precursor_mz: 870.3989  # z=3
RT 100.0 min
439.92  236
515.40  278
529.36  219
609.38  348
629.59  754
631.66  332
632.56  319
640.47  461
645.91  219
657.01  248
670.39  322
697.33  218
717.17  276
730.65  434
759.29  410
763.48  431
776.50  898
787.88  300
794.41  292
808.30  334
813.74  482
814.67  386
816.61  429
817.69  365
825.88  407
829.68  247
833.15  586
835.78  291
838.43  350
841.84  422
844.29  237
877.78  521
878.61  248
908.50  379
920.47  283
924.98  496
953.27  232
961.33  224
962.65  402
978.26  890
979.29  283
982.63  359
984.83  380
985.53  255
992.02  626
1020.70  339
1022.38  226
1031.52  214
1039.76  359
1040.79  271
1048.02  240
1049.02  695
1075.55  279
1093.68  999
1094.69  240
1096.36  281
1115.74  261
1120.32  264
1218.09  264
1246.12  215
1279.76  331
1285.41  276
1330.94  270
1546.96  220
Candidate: FKGLGEMNPDQLWDTTM[+15.9949]NPENR (prob. 0.99)
Modified residues: oxidation on M17; Formula: C111H169N31O38S2; Calculated monoisotopic mass: 2608.1686 Da; Intensity explained: 32%; Backbone bonds with an ion: 9 of 21; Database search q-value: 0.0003; Species: Haloferax volcanii; Stretches of unproven order: F1-M7, N8-Q11, P19-N21
Ion assignments: 1093.68 is y9, 776.50 is y6, 629.59 is y5, 877.78 is y7 or b8, 640.47 is y10 2+, 763.48 is b7, 816.61 is b14 2+, 759.29 is b13 2+, 609.38 is b11 2+, 1279.76 is y10, 1075.55 is y9-H2O, 515.40 is y4, 1330.94 is b12, 1218.09 is b21 2+, 657.01 is b12-H2O 2+, 1094.69 is y9 13C, 1048.02 is b18 2+

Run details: Organism of origin: Haloferax volcanii. Sample conditions: material: cytoplasmic extract, nickel affinity eluate; extract: His6-tag co-affinity isolation, tryptic digest. Digestion: trypsin. Recorded with CID fragmentation (instrument: LTQ Orbitrap Velos). Low-resolution MS/MS; allow 0.5 m/z on fragment masses.